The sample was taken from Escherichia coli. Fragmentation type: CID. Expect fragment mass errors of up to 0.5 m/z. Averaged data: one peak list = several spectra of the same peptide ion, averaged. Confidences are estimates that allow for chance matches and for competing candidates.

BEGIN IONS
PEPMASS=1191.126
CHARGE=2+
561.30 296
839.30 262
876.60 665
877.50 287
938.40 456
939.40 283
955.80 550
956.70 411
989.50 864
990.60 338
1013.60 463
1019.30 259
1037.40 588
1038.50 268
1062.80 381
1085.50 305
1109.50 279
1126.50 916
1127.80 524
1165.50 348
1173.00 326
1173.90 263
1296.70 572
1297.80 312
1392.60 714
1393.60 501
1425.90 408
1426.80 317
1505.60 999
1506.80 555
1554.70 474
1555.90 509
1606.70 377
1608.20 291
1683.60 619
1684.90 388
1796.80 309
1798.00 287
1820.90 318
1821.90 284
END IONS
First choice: AGEVDLLEEELGHLTTLTDVVK [99%]
Elemental formula: C104H173N25O38 | Calculated mass: 2380.2373 Da | Protein: Chemotaxis protein CheA (cheA, P07363) | Location: 169-190
Peak identities: y(5) 561.30, y(8) 876.60, y(8)+i 877.50, b(9)-18 938.40, b(9)-18+i 939.40, y(17)^2 955.80, y(9) 989.50, y(9)+i 990.60, b(19)^2 1019.30, y(19)^2 1062.80, b(10) 1085.50, y(10)-17 1109.50, y(10) 1126.50, y(12) 1296.70, y(12)+i 1297.80, b(13) 1392.60, b(13)+i 1393.60, y(13) 1425.90, y(13)+i 1426.80, b(14) 1505.60, y(14) 1554.70, b(15) 1606.70, y(15) 1683.60, y(16) 1796.80, y(16)+i 1798.00, b(17) 1820.90, b(17)+i 1821.90